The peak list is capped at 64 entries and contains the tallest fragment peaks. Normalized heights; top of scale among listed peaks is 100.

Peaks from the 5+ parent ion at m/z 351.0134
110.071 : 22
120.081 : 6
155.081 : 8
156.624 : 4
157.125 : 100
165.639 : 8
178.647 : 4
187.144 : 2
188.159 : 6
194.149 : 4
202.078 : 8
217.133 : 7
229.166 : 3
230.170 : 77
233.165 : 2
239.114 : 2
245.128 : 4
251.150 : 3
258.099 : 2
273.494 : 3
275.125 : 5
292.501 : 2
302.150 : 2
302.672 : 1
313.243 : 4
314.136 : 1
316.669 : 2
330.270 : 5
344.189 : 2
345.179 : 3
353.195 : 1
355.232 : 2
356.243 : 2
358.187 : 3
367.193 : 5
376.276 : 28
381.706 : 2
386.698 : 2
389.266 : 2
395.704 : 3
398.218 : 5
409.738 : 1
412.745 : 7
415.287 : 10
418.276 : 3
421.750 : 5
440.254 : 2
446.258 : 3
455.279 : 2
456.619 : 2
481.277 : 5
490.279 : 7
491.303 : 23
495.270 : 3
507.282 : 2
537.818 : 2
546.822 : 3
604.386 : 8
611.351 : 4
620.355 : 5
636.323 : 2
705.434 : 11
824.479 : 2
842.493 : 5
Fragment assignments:
y1 +K[TMT6plex]	376.28
y2 +D	491.30
y3 +L	604.39
y4 +T	705.43
y5 +H	842.49
y5²⁺	421.75
y6²⁺ +H	490.28
y7²⁺ +I	546.82
y8²⁺ +F	620.36
y9³⁺ +P	446.26
b2 +K[TMT6plex]G	415.29
b6²⁺	455.28
y5-H2O	824.48
y5-H2O²⁺	412.75
y6-H2O²⁺	481.28
y7-H2O²⁺	537.82
y8-H2O²⁺	611.35
a1	330.27
int. GPF	302.15
int. FIH	398.22
int. PFIH	495.27
imm. H	110.07
imm. F	120.08
whole tag	230.17
First choice: K[TMT6plex]GPFIHHTLDK[TMT6plex], probable; alternatively [TMT6plex]-KGPFIHHTLDK[TMT6plex], outside chance
Same sequence; the site is what is uncertain.
Elemental formula: C76[13C]8H133N19[15N]2O19; Mass error: +0.6 ppm; Order not fixed by the main ion series: K1-G2

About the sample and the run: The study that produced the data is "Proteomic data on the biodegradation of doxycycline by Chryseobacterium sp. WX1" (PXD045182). organism=Chryseobacterium sp. P567. Experimental condition: strain: WX1; material: cells; time: 24 h; medium: doxycycline degradation medium. The protease here was trypsin. Setup: Orbitrap Exploris 480, HCD.